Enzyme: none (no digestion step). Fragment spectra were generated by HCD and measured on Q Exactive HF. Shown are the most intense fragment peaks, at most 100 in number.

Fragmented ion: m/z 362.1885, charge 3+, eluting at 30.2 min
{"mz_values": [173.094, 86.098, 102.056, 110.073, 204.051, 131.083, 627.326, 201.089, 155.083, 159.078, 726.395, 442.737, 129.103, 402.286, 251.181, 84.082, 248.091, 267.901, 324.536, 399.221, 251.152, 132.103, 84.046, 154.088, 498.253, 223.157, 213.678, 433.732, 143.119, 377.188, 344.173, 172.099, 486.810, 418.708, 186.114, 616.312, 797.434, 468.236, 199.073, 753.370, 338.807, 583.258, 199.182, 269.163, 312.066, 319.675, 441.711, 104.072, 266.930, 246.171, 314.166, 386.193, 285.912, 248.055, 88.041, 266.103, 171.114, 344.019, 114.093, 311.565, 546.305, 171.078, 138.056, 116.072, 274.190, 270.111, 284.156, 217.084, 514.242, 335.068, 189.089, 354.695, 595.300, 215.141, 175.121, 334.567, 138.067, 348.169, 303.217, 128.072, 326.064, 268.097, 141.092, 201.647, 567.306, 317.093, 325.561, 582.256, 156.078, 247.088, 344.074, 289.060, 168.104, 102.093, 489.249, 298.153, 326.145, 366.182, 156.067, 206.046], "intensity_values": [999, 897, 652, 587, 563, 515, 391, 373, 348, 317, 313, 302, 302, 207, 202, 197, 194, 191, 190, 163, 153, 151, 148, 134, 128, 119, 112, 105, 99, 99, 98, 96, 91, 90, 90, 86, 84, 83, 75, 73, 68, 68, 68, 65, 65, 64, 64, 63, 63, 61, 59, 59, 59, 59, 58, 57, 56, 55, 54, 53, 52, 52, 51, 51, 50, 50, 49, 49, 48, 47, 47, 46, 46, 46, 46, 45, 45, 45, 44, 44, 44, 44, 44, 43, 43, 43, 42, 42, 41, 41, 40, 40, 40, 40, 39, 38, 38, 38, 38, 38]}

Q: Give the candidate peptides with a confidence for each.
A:
* AESAVSRDHL (99%)

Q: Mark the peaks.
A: 84.046: Imm-E-H2O, 86.098: Imm-L/I, 88.041: Imm-D, 102.056: Imm-E, 110.073: Imm-H, 114.093: y1-H2O, 132.103: y1, 173.094: a2, 201.089: b2, 251.152: y2-H2O, 269.163: y2, 270.111: b3-H2O, 314.166: y5^2, 354.695: y6-H2O^2, 366.182: y3-H2O, 399.221: y7^2, 433.732: y8-H2O^2, 442.737: y8^2, 498.253: y9-H2O^2, 627.326: y5, 726.395: y6, 797.434: y7

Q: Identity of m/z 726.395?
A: Peak at m/z 726.395, assigned y6: the last 6 residues (VSRDHL), charge 1+.